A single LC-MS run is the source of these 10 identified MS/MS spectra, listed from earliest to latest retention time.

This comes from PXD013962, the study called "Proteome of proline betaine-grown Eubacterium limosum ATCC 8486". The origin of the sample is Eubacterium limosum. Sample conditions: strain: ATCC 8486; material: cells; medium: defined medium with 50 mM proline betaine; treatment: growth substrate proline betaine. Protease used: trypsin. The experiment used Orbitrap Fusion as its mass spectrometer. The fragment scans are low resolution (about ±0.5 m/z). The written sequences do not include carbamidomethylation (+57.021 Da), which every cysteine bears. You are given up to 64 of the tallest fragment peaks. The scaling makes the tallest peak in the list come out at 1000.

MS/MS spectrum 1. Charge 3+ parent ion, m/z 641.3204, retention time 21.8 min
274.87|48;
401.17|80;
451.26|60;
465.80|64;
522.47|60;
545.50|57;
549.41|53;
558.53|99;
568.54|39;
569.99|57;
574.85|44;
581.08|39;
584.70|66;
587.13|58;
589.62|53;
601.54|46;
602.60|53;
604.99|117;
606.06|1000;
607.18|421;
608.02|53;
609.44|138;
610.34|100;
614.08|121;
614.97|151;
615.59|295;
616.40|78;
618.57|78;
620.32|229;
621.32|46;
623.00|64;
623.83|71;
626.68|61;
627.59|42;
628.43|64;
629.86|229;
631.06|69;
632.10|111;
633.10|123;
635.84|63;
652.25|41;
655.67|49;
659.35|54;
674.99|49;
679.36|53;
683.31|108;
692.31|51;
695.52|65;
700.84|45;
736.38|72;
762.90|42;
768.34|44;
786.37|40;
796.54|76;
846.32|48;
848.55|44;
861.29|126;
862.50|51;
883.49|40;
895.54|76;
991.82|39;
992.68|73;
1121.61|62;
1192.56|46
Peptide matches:
- RPMHHAAEGQLQDYLR (confidence 99%)
Ion assignments: b7++ 401.17, y3 451.26, b8++ 465.80, b10++ 558.53, b11-H2O++ 606.06, b11++ 614.97, y11++ 632.10, b5 659.35, y12++ 700.84, b13++ 736.38, y15++ 883.49, y8 992.68, y9 1121.61, y10 1192.56

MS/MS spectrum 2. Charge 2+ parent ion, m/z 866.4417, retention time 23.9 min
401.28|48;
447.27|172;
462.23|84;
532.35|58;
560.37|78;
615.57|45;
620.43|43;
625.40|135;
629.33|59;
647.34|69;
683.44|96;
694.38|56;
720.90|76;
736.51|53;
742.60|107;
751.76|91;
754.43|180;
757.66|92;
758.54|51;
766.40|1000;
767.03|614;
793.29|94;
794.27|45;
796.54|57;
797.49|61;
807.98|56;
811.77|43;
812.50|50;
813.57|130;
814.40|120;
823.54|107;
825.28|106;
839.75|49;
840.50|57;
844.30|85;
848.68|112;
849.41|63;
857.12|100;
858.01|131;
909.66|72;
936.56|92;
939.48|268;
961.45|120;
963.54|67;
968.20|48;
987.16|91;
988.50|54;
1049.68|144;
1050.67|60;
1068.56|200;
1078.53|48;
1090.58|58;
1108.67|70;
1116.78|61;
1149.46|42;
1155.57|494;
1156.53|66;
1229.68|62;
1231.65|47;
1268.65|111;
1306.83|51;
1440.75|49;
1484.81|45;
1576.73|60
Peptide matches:
- AEPQSGILIEQTGSSSK (confidence 90%)
Ion assignments: y5-H2O 447.27, b7 683.44, y7 694.38, y15-H2O++ 757.66, y15++ 766.40, b8 796.54, y8 823.54, b9 909.66, y9 936.56, y10 1049.68, y10 13C 1050.67

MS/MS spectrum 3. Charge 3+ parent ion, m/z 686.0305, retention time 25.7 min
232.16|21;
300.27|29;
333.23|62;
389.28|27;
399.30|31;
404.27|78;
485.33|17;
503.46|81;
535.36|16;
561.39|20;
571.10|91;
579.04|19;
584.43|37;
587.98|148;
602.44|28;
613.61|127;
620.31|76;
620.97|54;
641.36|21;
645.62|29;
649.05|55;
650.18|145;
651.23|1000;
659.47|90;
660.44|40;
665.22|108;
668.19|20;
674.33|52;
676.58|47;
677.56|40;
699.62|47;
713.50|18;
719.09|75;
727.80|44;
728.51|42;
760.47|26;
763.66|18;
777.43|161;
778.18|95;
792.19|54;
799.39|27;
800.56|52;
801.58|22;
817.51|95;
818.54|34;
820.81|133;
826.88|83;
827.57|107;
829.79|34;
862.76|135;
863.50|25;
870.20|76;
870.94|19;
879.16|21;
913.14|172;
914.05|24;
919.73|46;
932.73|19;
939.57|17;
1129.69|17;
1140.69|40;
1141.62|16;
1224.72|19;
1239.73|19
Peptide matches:
- TVVVGGAGDNAAGAVGTGVVATGR (confidence 99%)
Ion assignments: y2 232.16, b3 300.27, y3 333.23, b4 399.30, y4 404.27, y5 503.46, b14++ 571.10, y6 602.44, b15++ 620.31, b8 641.36, b16++ 649.05, y15++ 651.23, y7 659.47, y7 13C 660.44, b18-H2O++ 719.09, y8 760.47, b19++ 777.43, y9-H2O 799.39, y9-NH3 800.56, y9-NH3 13C 801.58, y9 817.51, y9 13C 818.54, b20++ 826.88, b21++ 862.76, y21++ 879.16, b22++ 913.14, b14 1140.69, b14 13C 1141.62, b15 1239.73

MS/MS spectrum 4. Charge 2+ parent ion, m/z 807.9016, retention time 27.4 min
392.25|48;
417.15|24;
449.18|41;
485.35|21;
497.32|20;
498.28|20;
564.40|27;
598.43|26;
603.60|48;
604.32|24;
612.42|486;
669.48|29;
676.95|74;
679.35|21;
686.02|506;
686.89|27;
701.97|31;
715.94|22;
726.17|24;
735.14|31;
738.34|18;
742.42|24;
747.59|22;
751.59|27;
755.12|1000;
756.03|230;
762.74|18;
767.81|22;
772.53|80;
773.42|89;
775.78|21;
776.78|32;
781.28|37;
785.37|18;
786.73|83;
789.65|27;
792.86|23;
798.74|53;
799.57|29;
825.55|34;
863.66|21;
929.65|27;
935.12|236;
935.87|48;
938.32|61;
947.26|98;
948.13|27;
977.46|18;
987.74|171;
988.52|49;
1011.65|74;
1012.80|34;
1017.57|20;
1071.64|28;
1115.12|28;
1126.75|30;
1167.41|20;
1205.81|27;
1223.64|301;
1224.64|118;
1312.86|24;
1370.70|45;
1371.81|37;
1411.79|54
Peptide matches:
- MIFPDGENLTGHVGK (confidence 99%)
Ion assignments: b3 392.25, y5 497.32, y6 598.43, b5 604.32, y12++ 612.42, y13++ 686.02, y14++ 742.42, y8 825.55, y10 1011.65, y10 13C 1012.80, b9 1017.57, y12 1223.64, y12 13C 1224.64, y13 1370.70, y13 13C 1371.81, b13 1411.79

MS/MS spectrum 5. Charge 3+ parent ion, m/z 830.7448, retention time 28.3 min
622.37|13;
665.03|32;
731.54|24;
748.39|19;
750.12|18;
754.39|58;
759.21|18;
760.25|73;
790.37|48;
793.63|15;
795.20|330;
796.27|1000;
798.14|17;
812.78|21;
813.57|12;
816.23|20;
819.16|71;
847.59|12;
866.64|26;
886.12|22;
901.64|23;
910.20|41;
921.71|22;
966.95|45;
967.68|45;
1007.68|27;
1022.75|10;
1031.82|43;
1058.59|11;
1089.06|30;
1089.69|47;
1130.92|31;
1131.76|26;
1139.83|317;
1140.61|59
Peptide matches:
- VLTDENSTNTGDNEVGIIDDLKK (confidence 90%)
Ion assignments: y6 731.54, b15++ 795.20, y16++ 866.64, y17++ 910.20, y18++ 966.95, y20++ 1089.06, y21++ 1139.83

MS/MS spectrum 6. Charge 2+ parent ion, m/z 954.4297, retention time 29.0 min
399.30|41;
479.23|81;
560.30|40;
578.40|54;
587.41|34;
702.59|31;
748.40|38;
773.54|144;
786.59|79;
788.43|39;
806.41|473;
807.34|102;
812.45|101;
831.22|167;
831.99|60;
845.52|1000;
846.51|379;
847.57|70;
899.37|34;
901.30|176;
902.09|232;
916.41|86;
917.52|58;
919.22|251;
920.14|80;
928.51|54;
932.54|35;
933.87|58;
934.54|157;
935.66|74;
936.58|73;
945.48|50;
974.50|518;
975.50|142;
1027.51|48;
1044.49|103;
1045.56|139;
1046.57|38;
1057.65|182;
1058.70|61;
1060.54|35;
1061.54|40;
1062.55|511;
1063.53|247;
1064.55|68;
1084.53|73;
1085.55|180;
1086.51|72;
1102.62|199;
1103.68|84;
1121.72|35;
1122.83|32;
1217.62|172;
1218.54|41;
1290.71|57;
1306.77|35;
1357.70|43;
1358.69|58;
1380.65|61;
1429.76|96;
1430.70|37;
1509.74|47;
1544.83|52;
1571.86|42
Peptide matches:
- LGLDEYDQPAPMVDCGK (confidence 99%)
Ion assignments: b4 399.30, y4 479.23, y5-H2O 560.30, y5 578.40, y7 or b7 806.41, b8-H2O 916.41, b8 934.54, b8 13C 935.66, prec-H2O++ 945.48, y9 974.50, y9 13C 975.50, b10-NH3 or y10-NH3 1085.55, y10 or b10 1102.62, y11 1217.62, y11 13C 1218.54, y12 1380.65, b13 1429.76, b13 13C 1430.70, y13 1509.74, b14 1544.83

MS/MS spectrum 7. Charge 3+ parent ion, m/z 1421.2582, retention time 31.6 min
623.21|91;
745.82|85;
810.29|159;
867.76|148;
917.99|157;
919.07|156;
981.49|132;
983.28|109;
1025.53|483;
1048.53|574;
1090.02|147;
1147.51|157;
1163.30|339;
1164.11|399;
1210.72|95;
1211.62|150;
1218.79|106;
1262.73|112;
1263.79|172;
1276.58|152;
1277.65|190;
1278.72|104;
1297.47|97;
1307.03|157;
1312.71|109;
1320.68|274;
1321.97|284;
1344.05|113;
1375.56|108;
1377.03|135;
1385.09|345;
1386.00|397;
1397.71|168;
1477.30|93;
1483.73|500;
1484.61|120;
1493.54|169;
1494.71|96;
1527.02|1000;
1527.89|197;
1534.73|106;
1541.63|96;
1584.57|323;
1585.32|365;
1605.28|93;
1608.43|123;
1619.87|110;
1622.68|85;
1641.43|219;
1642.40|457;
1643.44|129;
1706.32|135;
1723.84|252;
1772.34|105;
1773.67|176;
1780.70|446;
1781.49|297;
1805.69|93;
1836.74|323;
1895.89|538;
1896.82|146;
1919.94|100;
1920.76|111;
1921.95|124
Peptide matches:
- ESQETQDYNDSPVEDAEFEDVTDENVEVGEEVDEDKK (confidence 90%)
Ion assignments: y16++ or y24-H2O+++ 917.99, b8 981.49, y9 1048.53, y10 1147.51, y20++ 1163.30, y11 1276.58, b11 1297.47, y23++ 1320.68, y12 1375.56, y24++ 1385.09, b13 or b26++ 1493.54, y27++ 1527.02, y28++ 1584.57, b14 1622.68, y29++ 1641.43, y31++ 1780.70, b32-H2O++ 1805.69

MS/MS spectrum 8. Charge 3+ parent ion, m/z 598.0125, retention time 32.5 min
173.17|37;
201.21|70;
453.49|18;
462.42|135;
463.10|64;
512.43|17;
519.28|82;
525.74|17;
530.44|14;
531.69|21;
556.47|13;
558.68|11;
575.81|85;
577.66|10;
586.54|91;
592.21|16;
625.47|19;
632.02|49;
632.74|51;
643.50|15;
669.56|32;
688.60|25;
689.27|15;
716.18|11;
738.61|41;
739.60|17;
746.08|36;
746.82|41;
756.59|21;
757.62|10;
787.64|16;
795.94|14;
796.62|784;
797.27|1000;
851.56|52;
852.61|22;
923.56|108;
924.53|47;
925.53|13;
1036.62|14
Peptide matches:
- TVTDLLLIPTDVHNIK (confidence 90%)
Ion assignments: a2 173.17, b2 201.21, y8++ 462.42, y9++ 519.28, y14+++ 531.69, y10++ 575.81, y11++ 632.02, y12++ 688.60, b7-H2O 738.61, b7-H2O 13C 739.60, y13++ 746.08, b7 756.59, b7 13C 757.62, y14++ 796.62, b8-H2O 851.56, b8-H2O 13C 852.61, y8 923.56, y8 13C 924.53, y9 1036.62

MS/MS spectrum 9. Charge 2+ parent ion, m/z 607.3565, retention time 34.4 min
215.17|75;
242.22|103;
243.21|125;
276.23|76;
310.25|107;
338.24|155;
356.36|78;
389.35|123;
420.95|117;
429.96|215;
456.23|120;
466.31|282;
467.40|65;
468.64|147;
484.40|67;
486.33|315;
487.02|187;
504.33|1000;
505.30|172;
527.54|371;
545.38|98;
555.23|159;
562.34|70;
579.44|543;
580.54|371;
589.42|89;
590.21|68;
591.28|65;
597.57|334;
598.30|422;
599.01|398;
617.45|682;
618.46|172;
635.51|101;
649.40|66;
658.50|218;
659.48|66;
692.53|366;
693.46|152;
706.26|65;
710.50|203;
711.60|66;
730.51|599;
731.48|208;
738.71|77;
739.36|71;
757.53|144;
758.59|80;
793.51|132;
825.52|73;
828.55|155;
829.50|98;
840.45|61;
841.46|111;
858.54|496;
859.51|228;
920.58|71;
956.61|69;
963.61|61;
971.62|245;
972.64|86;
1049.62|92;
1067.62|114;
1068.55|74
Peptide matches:
- ELIQLLDLEK (confidence 99%)
Ion assignments: a2 215.17, b2 243.21, y2 276.23, b3-H2O 338.24, b3 356.36, y3 389.35, y7-H2O++ 420.95, y7++ 429.96, b4-H2O 466.31, b4 484.40, y8++ or y4-H2O 486.33, y4 504.33, y4 13C 505.30, b5-H2O 579.44, b5 597.57, prec-H2O++ 598.30, y5 617.45, y5 13C 618.46, b6-H2O 692.53, b6 710.50, b6 13C 711.60, y6 730.51, y6 13C 731.48, b7 825.52, y7-H2O 840.45, y7 858.54, y7 13C 859.51, b8-H2O 920.58, y8 971.62, y8 13C 972.64, b9-H2O 1049.62, b9 1067.62, b9 13C 1068.55

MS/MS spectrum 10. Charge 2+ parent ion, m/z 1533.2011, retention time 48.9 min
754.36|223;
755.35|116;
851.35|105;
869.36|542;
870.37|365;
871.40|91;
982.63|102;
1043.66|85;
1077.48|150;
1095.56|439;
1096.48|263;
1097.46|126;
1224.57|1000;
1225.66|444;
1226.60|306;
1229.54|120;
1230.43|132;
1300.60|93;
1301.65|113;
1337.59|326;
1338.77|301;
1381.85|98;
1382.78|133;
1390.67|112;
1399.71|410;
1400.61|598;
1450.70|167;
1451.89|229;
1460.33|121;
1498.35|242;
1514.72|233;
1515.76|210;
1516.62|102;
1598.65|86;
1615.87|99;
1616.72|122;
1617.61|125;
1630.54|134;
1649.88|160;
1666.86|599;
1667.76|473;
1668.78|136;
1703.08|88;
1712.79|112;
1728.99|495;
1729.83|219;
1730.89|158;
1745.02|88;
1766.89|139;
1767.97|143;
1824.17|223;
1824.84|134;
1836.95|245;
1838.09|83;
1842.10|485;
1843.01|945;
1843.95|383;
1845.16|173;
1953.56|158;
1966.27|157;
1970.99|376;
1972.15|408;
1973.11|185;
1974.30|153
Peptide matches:
- VAVSAEGDDEQQAVDTLIELIDSGFGEEE (confidence 90%)
Ion assignments: y7 754.36, y7 13C 755.35, y8-H2O 851.35, y8 869.36, y8 13C 870.37, y10-H2O 1077.48, y10 1095.56, y10 13C 1096.48, y11 1224.57, y11 13C 1225.66, b12 1229.54, b13 1300.60, y12 1337.59, y12 13C 1338.77, b14 1399.71, y13 1450.70, b15 1514.72, b15 13C 1515.76, b16-NH3 1598.65, b16 1615.87, b16 13C 1616.72, y15 1666.86, y15 13C 1667.76, b17 1728.99, b17 13C 1729.83, b18-NH3 1824.84, y17 1836.95, y17 13C 1838.09, b19 1970.99, b19 13C 1972.15